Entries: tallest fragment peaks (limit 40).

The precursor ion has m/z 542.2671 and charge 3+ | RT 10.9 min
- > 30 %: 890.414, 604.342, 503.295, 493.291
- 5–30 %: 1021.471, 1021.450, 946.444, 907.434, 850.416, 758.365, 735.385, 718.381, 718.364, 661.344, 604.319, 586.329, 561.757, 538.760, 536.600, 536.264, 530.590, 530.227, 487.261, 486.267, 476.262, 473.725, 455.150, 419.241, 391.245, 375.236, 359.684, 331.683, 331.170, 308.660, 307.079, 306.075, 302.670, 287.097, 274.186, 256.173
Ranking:
  RVYGQGGGDMTQTRV (99%)
Mods: none | Monoisotopic mass: 1623.7787 Da | Matched intensity: 84% | Backbone bonds with an ion: 12 of 14 | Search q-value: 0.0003
Labelled peaks:
ion	m/z
y2	274.186
y3	375.236
y4	503.295
y5	604.342
y6	735.385
y7	850.416
y8	907.434
y10	1021.471
b2	256.173
b3	419.241
b4	476.262
b5	604.319
b5 2+	302.670
b6	661.344
b6 2+	331.170
b7	718.364
b7 2+	359.684
b9	890.414
b10	1021.450
b11 2+	561.757
y4-NH3	486.267
y5-H2O	586.329
y9-H2O	946.444
y9-H2O 2+	473.725
b8-NH3	758.365
a3	391.245
parent-H2O 3+	536.264
parent-NH3 3+	536.600
int GGGD	287.097
int TQTR	487.261

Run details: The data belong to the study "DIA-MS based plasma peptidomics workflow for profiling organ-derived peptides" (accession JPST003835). The sample under study is from Mus musculus. Prep note: protease digestion skipped. Analysis was carried out on timsTOF HT.